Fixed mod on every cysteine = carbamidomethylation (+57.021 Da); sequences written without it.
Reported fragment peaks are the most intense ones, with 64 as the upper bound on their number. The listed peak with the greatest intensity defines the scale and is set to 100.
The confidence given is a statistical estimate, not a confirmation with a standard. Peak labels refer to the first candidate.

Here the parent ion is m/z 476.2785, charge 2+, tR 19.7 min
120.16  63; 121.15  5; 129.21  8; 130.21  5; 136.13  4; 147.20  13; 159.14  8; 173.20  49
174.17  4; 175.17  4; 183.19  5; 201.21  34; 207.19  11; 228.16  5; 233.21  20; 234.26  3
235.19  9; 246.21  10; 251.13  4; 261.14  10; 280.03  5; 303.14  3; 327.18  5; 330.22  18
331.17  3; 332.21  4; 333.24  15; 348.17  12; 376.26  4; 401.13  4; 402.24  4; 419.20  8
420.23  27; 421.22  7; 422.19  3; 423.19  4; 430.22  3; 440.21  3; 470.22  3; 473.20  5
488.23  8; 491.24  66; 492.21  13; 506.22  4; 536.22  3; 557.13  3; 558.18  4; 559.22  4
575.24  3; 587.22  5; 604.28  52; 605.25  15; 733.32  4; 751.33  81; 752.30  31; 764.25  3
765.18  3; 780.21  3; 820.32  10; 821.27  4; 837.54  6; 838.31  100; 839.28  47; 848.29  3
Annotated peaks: imm(F) 120.16, y(1) 147.20, a(2) 173.20, b(2)-H2O 183.19, b(2) 201.21, y(2)-H2O 228.16, y(2) 246.21, b(3)-H2O 330.22, y(3) 333.24, b(3) 348.17, y(4) 420.23, y(4) 13C 421.22, y(5)-H2O 473.20, y(5) 491.24, y(5) 13C 492.21, y(6) 604.28, y(6) 13C 605.25, y(7)-H2O 733.32, y(7) 751.33, y(7) 13C 752.30, y(8)-H2O 820.32, y(8)-H2O 13C 821.27, y(8) 838.31, y(8) 13C 839.28
Possible sequences:
1. ISFLASSVK | 99%
Modifications: none | Calculated mass: 950.5437 Da | Precursor error: -1.3 ppm | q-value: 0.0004 | Protein match: Integrator complex subunit 3 (IntS3, Q7PLS8) | Residues: 290-298 | Organism: Drosophila melanogaster

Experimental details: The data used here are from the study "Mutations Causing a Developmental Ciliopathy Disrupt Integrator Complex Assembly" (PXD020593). Organisms in this study: Drosophila melanogaster and Homo sapiens. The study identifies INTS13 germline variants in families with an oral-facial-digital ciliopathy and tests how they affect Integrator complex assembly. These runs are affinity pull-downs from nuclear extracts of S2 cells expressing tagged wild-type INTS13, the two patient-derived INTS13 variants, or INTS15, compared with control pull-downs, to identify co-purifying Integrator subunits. Sample conditions: strain: S2. The peptides result from digestion with trypsin. Note that the instrument was Orbitrap Fusion. Fragment tolerance: 0.5 m/z.